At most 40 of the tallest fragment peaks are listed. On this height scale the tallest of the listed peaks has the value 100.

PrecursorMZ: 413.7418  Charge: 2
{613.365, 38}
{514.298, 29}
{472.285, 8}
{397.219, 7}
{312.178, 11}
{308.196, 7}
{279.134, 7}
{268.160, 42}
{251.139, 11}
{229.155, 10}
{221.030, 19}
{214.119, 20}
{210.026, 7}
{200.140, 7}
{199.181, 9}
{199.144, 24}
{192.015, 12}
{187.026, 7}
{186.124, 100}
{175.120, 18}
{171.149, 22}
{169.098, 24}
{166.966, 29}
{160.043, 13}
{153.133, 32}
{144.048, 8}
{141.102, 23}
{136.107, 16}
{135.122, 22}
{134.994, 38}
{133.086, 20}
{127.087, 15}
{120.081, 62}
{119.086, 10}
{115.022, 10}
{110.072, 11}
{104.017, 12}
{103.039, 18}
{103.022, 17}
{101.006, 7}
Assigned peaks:
- y1, 153.133
- y2, 268.160
- y4, 514.298
- y5, 613.365
- b2, 214.119
- y1-18, 135.122
- y1-17, 136.107
- y3-18, 397.219
- a2, 186.124
- internal VV-28, 171.149
- internal VV, 199.144
- imm(F), 120.081
Putative peptide: NVVVFDK(+6) (confidence 98%)
Mods: a heavy SILAC label on K7
Theoretical neutral mass: 825.4692 Da
Matched intensity: 51%
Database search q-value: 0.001
Species: Mus musculus
Measured neutral mass: 825.469 Da
Stretches of unproven order: N1-V2, V4-F5

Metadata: The specimen is from Mus musculus. The proteins underwent trypsin digestion. Measured on LTQ Orbitrap Velos (HCD).